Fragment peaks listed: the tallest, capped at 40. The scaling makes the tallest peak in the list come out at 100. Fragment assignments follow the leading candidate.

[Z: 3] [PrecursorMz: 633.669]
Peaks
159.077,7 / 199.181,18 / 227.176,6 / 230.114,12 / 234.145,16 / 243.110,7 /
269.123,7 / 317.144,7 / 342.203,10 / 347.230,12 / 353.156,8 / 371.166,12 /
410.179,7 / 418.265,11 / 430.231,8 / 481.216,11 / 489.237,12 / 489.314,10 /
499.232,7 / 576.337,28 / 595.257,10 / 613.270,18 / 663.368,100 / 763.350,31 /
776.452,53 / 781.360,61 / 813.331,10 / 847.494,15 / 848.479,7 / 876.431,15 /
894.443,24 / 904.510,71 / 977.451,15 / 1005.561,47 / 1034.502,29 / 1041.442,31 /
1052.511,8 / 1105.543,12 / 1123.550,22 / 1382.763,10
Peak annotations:
y2 +SK	234.145
y3 +L	347.230
y4 +A	418.265
y6 +SA	576.337
y7 +S	663.368
y8 +L	776.452
y9 +A	847.494
y10 +G	904.510
y11 +T	1005.561
b4	243.110
b6 +GA	371.166
b8 +GA	499.232
b10 +GG	613.270
b12 +PA	781.360
b13 +L	894.443
b15 +TG	1052.511
b16 +A	1123.550
y16-H2O	1382.763
b6-H2O	353.156
b7-H2O	410.179
b8-H2O	481.216
b10-H2O	595.257
b12-H2O	763.350
b13-H2O	876.431
b15-H2O	1034.502
b16-H2O	1105.543
internal-TG	159.077
internal-TGA	230.114
internal-SSAA	317.144
Peptide call: GGAGGAGAGGPALTGALSSAALSK
Est. probability: 99%
Formula: C79H135N25O29 | Theoretical neutral mass: 1897.9858 Da | Intensity explained: 83% | Backbone bonds with an ion: 14 of 23 | Protein match: Heterogeneous nuclear ribonucleoprotein 27C isoform X1 (LOC113503328, A0A7E5WJW4) | Protein's organism: Trichoplusia ni | Neutral mass: 1897.985 Da | Residues whose order the peaks leave open: G1-G4, G5-A6, G7-A8, P11-A12, S19-A20, S23-K24

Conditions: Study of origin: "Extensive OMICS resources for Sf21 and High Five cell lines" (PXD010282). The study's record names Spodoptera frugiperda and Trichoplusia ni. Recorded for this sample: strain: High Five; material: cells; extract: tryptic peptides, high pH reversed-phase prefractionated; method: MaxQuant Andromeda peak list, HCD FTMS. Protease used: trypsin. Fragment m/z values are singly charged equivalents where a charge could be assigned, and as recorded otherwise.